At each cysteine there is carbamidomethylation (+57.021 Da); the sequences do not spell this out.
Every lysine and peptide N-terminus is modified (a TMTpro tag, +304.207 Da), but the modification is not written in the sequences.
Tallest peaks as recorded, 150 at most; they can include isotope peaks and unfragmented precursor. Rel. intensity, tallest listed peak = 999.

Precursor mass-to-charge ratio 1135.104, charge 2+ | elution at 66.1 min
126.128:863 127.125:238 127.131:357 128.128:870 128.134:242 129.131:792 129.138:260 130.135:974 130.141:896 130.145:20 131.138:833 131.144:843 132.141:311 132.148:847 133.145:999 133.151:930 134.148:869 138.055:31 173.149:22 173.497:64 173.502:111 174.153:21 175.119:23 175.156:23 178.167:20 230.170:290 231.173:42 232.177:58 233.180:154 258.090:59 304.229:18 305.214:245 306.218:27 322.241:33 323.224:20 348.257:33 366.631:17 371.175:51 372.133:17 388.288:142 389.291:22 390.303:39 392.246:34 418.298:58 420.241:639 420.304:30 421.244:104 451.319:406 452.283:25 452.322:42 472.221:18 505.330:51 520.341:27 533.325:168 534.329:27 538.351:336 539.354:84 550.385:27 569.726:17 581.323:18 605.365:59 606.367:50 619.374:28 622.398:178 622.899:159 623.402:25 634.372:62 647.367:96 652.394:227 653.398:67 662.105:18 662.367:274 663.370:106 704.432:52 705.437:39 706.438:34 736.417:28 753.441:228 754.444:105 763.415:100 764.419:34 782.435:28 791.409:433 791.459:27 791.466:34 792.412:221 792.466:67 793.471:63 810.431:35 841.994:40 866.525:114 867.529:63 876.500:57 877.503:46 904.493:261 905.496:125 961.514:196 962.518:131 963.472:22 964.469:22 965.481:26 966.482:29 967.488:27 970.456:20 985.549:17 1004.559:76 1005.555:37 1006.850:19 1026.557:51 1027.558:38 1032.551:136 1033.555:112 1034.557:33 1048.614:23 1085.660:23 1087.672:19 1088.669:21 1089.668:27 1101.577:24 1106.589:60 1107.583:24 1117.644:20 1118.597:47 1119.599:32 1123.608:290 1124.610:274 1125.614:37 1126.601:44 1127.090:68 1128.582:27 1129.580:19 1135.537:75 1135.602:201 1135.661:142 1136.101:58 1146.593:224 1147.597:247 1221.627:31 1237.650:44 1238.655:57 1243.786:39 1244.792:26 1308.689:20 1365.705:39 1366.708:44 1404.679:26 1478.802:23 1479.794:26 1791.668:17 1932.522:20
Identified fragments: reporter 126.128, reporter 127.125, reporter 127.131, reporter 128.128, reporter 128.134, reporter 129.131, reporter 129.138, reporter 130.135, reporter 130.141, reporter 130.145, reporter 131.138, reporter 131.144, reporter 132.141, reporter 132.148, reporter 133.145, reporter 133.151, reporter 134.148, internal-PC 258.090, whole tag 305.214, whole tag iso1 306.218, internal-PCL 371.175, internal-NPC 372.133, a1 392.246, b1 420.241, b1 iso1 421.244, y1 451.319, y1 iso1 452.322, internal-PCLT 472.221, a2 505.330, y2-18 520.341, b2 533.325, b2 iso1 534.329, y2 538.351, y2 iso1 539.354, a3 634.372, y3 652.394, y3 iso1 653.398, b3 662.367, b3 iso1 663.370, y4-17 736.417, y4 753.441, y4 iso1 754.444, a4 763.415, a4 iso1 764.419, b4 791.409, b4 iso1 792.412, y5 866.525, y5 iso1 867.529, a5 876.500, a5 iso1 877.503, b5 904.493, b5 iso1 905.496, b6 961.514, b6 iso1 962.518, a7 1004.559, a7 iso1 1005.555, y6 1026.557, y6 iso1 1027.558, b7 1032.551, b7 iso1 1033.555, b7 iso2 1034.557, y7-17 1106.589, y7-17 iso1 1107.583, a8 1118.597, a8 iso1 1119.599, y7 1123.608, y7 iso1 1124.610, y7 iso2 1125.614, b8-18 1128.582, b8-18 iso1 1129.580, b8 1146.593, b8 iso1 1147.597, y8 1237.650, y8 iso1 1238.655, y9 1308.689, y10 1365.705, y10 iso1 1366.708, y11 1478.802, y11 iso1 1479.794
Hits:
#1 DLEELGANPCLTNSK, very high
Modifications: only the fixed ones
Chemical formula: C84[13C]14H163N21[15N]4O33S
Monoisotopic mass: 2268.1917 Da
Matched intensity: 84%

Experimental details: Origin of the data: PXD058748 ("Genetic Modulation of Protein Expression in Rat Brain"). Organism of origin: Rattus norvegicus. The proteins underwent trypsin digestion. Fragmentation by HCD; spectra measured on Orbitrap Fusion.